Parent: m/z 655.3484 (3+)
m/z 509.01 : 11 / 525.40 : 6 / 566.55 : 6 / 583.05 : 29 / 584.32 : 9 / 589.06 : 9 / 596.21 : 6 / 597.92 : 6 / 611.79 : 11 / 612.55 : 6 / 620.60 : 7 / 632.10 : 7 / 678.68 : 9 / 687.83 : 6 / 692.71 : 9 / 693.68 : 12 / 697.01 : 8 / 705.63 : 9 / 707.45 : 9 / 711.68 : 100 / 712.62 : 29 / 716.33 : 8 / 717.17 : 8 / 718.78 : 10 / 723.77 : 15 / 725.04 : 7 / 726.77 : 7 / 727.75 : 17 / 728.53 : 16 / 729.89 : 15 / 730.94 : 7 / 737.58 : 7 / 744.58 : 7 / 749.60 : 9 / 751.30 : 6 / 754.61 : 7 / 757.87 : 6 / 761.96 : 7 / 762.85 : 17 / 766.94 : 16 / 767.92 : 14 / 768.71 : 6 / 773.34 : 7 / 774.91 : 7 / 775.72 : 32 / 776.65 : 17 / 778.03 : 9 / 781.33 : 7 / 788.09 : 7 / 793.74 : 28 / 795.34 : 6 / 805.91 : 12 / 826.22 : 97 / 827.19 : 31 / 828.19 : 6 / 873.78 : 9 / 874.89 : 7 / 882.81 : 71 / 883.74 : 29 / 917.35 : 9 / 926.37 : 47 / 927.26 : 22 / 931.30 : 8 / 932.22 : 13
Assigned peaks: 711.68 y_11++; 775.72 y_12++; 826.22 y_13++; 882.81 y_14++; 926.37 y_15++
ID: LSLTQPEM[Oxidation]ALEWFVKR (90%)
PTMs: oxidation on M8; Molecular formula: C90H142N22O25S; Share of listed intensity explained: 35%; Bond coverage: 5 of 15; Neutral mass: 1963.023 Da; Order not fixed by the main ion series: P6-R16

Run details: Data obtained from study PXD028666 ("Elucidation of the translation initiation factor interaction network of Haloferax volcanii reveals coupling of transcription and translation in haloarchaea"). Taxonomy: Haloferax volcanii. Peptides were generated by digestion with trypsin. For these measurements the instrument was LTQ Orbitrap Velos and fragmentation was done by CID. Fragment tolerance: 0.5 m/z.